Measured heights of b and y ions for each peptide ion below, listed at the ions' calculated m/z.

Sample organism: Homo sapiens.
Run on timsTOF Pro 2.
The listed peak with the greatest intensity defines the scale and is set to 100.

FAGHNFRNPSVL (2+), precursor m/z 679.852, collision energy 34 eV
  231.170,48 [y2]
  318.202,57 [y3]
  413.193,36 [b4]
  415.255,71 [y4]
  527.236,74 [b5]
  529.298,36 [y5]
  674.305,29 [b6]
  685.399,73 [y6]
  830.406,99 [b7]
  832.468,41 [y7]
  944.449,87 [b8]
  946.510,100 [y8]
  1083.569,8 [y9]
  1128.533,20 [b10]
  1140.591,44 [y10]
  1211.628,32 [y11]
  1227.602,8 [b11]

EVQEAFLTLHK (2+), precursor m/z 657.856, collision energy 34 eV
  229.118,17 [b2]
  284.172,29 [y2]
  357.177,42 [b3]
  397.256,36 [y3]
  486.219,11 [b4]
  498.303,71 [y4]
  557.257,23 [b5]
  611.388,46 [y5]
  704.325,45 [b6]
  758.456,94 [y6]
  817.409,5 [b7]
  829.493,69 [y7]
  958.536,100 [y8]
  1031.541,12 [b9]
  1086.594,54 [y9]

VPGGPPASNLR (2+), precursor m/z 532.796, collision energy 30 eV
  254.150,52 [b3]
  311.171,31 [b4]
  408.224,29 [b5]
  489.278,12 [y4]
  560.315,42 [y5]
  657.368,62 [y6]
  754.421,51 [y7]
  811.442,52 [y8]
  868.464,100 [y9]
  890.473,16 [b10]
  965.516,6 [y10]

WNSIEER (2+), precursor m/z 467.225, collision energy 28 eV
  301.130,22 [b2]
  304.162,61 [y2]
  388.162,14 [b3]
  433.204,54 [y3]
  546.288,46 [y4]
  633.320,96 [y5]
  747.363,100 [y6]

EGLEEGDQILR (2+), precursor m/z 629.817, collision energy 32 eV
  288.203,26 [y2]
  300.155,19 [b3]
  401.287,12 [y3]
  429.198,13 [b4]
  529.346,6 [y4]
  558.241,5 [b5]
  615.262,17 [b6]
  644.373,16 [y5]
  701.394,100 [y6]
  830.437,35 [y7]
  858.348,9 [b8]
  959.479,32 [y8]
  971.432,10 [b9]
  1072.563,6 [y9]
  1084.516,13 [b10]
  1129.585,2 [y10]

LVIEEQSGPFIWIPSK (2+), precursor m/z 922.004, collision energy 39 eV
  234.145,14 [y2]
  326.244,16 [b3]
  331.198,100 [y3]
  444.282,29 [y4]
  455.286,23 [b4]
  584.329,15 [b5]
  630.361,20 [y5]
  712.388,28 [b6]
  743.445,23 [y6]
  799.420,27 [b7]
  856.441,8 [b8]
  953.494,12 [b9]
  987.566,6 [y8]
  1044.588,11 [y9]
  1100.562,16 [b10]
  1131.620,21 [y10]
  1213.646,16 [b11]
  1259.678,9 [y11]
  1388.721,14 [y12]
  1399.726,18 [b12]
  1512.810,14 [b13]